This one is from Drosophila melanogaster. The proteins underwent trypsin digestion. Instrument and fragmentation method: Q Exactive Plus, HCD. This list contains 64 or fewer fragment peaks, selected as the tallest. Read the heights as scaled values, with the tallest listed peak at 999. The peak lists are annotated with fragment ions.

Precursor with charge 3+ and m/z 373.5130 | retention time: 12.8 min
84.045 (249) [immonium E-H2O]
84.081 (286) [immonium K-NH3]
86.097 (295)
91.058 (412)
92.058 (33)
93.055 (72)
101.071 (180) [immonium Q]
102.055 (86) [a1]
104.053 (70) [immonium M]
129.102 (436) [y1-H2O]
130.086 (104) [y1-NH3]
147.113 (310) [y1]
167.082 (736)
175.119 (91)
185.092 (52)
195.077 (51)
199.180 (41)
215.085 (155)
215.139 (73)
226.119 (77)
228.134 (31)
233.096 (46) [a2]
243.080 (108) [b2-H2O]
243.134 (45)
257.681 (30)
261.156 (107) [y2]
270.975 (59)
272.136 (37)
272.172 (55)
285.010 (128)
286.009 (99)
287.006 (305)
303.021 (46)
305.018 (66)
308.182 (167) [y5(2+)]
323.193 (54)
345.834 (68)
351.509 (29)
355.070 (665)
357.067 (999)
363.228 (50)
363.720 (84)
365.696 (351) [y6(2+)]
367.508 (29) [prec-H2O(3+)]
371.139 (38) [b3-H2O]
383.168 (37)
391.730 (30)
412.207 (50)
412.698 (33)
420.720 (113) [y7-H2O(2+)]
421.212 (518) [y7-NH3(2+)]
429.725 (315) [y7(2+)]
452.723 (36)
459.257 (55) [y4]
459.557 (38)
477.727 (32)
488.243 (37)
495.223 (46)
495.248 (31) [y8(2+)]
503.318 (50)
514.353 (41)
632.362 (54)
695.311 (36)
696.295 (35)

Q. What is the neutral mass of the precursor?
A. The neutral mass is 1117.517 Da, from (m/z − 1.00728) × 3.

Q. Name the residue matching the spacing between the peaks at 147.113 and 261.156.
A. Taking the difference yields 114.043, in agreement with asparagine (N), residue mass 114.043.

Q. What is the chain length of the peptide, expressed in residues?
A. The peptide is 9 residues long.

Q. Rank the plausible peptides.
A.
  EMQDRPTNK, probability 99%